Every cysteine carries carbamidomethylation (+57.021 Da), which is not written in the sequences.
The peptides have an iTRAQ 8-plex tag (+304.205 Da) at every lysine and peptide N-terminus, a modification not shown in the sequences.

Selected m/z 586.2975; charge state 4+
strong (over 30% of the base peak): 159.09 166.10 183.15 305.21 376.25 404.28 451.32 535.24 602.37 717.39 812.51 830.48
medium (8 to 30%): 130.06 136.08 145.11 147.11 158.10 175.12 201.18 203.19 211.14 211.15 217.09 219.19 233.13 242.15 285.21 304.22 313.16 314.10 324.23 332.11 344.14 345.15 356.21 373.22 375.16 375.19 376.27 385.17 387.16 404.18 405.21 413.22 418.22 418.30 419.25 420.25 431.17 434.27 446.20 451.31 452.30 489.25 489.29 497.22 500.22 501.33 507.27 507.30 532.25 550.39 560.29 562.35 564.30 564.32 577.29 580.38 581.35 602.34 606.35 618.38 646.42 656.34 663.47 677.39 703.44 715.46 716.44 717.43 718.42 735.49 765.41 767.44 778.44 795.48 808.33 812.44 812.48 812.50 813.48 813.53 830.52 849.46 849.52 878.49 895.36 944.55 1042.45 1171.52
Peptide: VPYNAPLIQFSSWMGGDR (secure)
Modified residues: only the fixed ones
Chemical formula: C100[13C]7H160N27[15N]O29S
Calculated mass: 2341.1832 Da
Observed mass: 2341.161 Da
Order not fixed by the main ion series: Y3-N4, P6-Q9, S12-W13, G15-D17
Fragment assignments: 159.09: imm. W, 175.12: y1+, 387.16: y4-NH3+, 404.18: y4+, 404.28: b1+, 501.33: b2+, 535.24: y5+, 778.44: b4+, 808.33: y7+, 849.46: b5+, 895.36: y8+, 1042.45: y9+

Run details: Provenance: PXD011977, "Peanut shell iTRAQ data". The sample was prepared from Arachis hypogaea. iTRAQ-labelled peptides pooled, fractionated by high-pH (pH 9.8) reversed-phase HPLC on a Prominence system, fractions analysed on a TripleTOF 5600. Experimental condition: run type: fraction series; material: shell; extract: high-pH reversed-phase peptide fraction; itraq channels: mixed treatment conditions. Digestion: trypsin. Mass spectrometer used: TripleTOF 5600.